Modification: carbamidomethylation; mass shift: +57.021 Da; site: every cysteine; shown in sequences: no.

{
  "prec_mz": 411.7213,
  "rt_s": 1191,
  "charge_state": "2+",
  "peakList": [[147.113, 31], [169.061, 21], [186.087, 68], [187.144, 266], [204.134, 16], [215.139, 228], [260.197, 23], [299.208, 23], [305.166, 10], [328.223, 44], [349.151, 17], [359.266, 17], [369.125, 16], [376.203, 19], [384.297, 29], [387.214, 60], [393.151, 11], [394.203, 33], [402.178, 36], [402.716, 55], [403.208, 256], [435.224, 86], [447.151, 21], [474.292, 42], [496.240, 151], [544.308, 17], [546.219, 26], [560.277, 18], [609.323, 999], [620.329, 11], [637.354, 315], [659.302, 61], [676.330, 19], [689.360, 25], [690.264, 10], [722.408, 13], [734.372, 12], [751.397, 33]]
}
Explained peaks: 637.354 y5 | 403.208 parent-NH3²⁺ | 186.087 b2 | 659.302 b6-NH3 | 402.716 parent-H2O²⁺ | 474.292 y4 | 751.397 y6 | 147.113 y1 | 546.219 b5-NH3 | 260.197 y2 | 169.061 b2-NH3 | 447.151 b4-NH3 | 376.203 y6²⁺ | 676.330 b6 | 349.151 b3 | 359.266 y3 | 734.372 y6-NH3 | 620.329 y5-NH3
Proposed peptides:
1) ANYDVLK: 99%
PTMs: none
Elemental formula: C37H59N9O12
Intensity explained: 33%
Bond coverage: 6 of 6
From protein: Large ribosomal subunit protein uL4 (rplD, P61058)
Location: 2-8
Taxon: Staphylococcus aureus
Precursor neutral mass: 821.428 Da

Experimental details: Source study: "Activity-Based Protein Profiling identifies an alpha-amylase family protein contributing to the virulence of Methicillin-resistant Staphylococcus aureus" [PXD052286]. The sample originates from Staphylococcus aureus. Sample details: strain: USA300 JE2; material: cells; medium: tryptic soy agar with 100 mM MgCl2; time: 24 h growth; extract: streptavidin enrichment of probe-labelled proteins. Proteolytic enzyme: trypsin. Note that the data were acquired on LTQ Orbitrap with CID fragmentation.